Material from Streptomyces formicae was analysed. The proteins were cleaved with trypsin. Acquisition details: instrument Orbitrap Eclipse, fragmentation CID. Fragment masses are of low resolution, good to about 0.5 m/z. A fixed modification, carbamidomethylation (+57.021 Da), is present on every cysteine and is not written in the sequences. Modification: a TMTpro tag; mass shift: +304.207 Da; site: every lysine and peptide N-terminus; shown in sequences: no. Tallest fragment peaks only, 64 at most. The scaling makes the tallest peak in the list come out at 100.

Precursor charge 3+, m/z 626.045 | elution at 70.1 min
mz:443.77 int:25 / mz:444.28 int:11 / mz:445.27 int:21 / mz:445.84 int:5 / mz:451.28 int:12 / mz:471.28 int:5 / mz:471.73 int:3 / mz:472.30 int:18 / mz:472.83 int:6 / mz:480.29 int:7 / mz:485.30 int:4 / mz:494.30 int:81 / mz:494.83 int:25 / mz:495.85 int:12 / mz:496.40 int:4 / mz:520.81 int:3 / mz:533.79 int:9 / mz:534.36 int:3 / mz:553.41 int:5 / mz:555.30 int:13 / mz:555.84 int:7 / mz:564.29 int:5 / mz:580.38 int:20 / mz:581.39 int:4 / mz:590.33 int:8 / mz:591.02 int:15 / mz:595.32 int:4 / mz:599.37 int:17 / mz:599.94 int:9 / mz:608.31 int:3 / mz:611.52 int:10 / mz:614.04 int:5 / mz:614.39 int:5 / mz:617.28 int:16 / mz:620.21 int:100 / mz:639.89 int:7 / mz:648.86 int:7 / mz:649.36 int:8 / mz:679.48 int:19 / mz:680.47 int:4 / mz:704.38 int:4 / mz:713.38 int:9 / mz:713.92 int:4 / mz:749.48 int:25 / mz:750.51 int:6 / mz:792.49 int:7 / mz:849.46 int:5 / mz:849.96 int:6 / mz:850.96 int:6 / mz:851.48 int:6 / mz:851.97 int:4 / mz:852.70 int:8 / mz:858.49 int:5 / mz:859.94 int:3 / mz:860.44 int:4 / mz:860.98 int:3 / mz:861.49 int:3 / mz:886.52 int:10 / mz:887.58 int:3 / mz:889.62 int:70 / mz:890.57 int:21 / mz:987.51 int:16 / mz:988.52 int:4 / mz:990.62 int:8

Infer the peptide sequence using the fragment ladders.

The precursor ion (m/z 626.045, charge 3+) has a neutral mass of 1875.113 Da.

From the C-terminus, the y series, with water plus one proton (19.018) as its origin:
y1 451.28: +432.26 = K(+304.21)
y2 580.38: +129.10 = E
y3 679.48: +99.10 = V
y4 792.49: +113.01 = L/I
y5 889.62: +97.13 = P
y6 990.62: +101.00 = T
Intact peptide (MH+) less the final y ion: 885.50 = an open gap

b ions: N-terminus first, starting mass one proton (1.007):
b2 553.41: +552.40 = a gap consistent with F + T, or M(+15.99) + T, after taking off the terminal +304.21
b4 749.48: +196.07 = a gap consistent with P + V
b5 886.52: +137.04 = H
b6 987.51: +100.99 = T

The steps fix [552.40 Da][196.07 Da]HTPLVEK, where a mass stands for residues that they leave open. L = Leu or Ile.

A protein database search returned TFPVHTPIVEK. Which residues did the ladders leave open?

- [TMTpro]-TF: calculated 552.323, observed 552.40
- PV: calculated 196.121, observed 196.07
Its calculated mass is 1875.112 Da, and the precursor gives 1875.113.

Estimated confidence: very high
What each peak is: 451.28 = y1, 580.38 = y2, 679.48 = y3, 792.49 = y4, 889.62 = y5, 445.27 = y5^2, 990.62 = y6, 614.04 = y8^2, 553.41 = b2, 749.48 = b4, 886.52 = b5, 443.77 = b5^2, 987.51 = b6, 494.30 = b6^2, 599.37 = b8^2, 648.86 = b9^2, 713.38 = b10^2, 533.79 = b7-H2O^2, 590.33 = b8-H2O^2, 620.21 = p-H2O^3, 581.39 = y2 isotope, 680.47 = y3 isotope, 750.51 = b4 isotope, 887.58 = b5 isotope, 890.57 = y5 isotope, 988.52 = b6 isotope